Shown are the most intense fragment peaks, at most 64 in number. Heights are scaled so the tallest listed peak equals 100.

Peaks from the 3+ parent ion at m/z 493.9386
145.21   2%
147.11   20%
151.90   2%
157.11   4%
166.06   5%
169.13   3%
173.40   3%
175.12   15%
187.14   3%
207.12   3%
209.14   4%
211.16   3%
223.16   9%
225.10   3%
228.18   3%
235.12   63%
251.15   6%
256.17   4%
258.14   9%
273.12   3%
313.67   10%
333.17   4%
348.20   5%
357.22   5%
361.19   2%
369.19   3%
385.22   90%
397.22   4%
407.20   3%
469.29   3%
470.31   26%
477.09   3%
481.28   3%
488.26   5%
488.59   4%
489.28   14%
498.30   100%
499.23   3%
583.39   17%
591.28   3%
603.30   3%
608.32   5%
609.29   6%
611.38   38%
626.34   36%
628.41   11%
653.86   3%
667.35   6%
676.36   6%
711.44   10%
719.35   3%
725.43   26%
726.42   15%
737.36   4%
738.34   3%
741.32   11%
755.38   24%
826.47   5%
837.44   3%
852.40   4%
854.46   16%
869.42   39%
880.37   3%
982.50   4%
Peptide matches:
1) RVEILNEHRGEK (confidence 0.99)
PTMs: none; Organism: Homo sapiens; Measured neutral mass: 1478.794 Da; Order taken from the database: R1-V2, G10-E11
Peak identities:
145.21   2% (n/a)
147.11   20% (y1)
151.90   2% (n/a)
157.11   4% (n/a)
166.06   5% (n/a)
169.13   3% (n/a)
173.40   3% (n/a)
175.12   15% (n/a)
187.14   3% (n/a)
207.12   3% (n/a)
209.14   4% (n/a)
211.16   3% (n/a)
223.16   9% (n/a)
225.10   3% (n/a)
228.18   3% (a2)
235.12   63% (n/a)
251.15   6% (n/a)
256.17   4% (b2)
258.14   9% (y2-H2O)
273.12   3% (n/a)
313.67   10% (y5 2+)
333.17   4% (y3)
348.20   5% (n/a)
357.22   5% (a3)
361.19   2% (n/a)
369.19   3% (y6-H2O 2+)
385.22   90% (b3)
397.22   4% (n/a)
407.20   3% (n/a)
469.29   3% (n/a)
470.31   26% (a4)
477.09   3% (n/a)
481.28   3% (b4-NH3)
488.26   5% (parent-NH3 3+)
488.59   4% (n/a)
489.28   14% (y4)
498.30   100% (b4)
499.23   3% (n/a)
583.39   17% (a5)
591.28   3% (n/a)
603.30   3% (n/a)
608.32   5% (y5-H2O)
609.29   6% (n/a)
611.38   38% (b5)
626.34   36% (y5)
628.41   11% (n/a)
653.86   3% (n/a)
667.35   6% (b11 2+)
676.36   6% (n/a)
711.44   10% (n/a)
719.35   3% (n/a)
725.43   26% (b6)
726.42   15% (n/a)
737.36   4% (y6-H2O)
738.34   3% (y6-NH3)
741.32   11% (n/a)
755.38   24% (y6)
826.47   5% (a7)
837.44   3% (b7-NH3)
852.40   4% (y7-NH3)
854.46   16% (b7)
869.42   39% (y7)
880.37   3% (n/a)
982.50   4% (y8)

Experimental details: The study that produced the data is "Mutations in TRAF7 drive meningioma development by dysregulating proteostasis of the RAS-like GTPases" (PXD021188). Sample source (organism): Homo sapiens. The digest was prepared with trypsin. Measured on Q Exactive HF.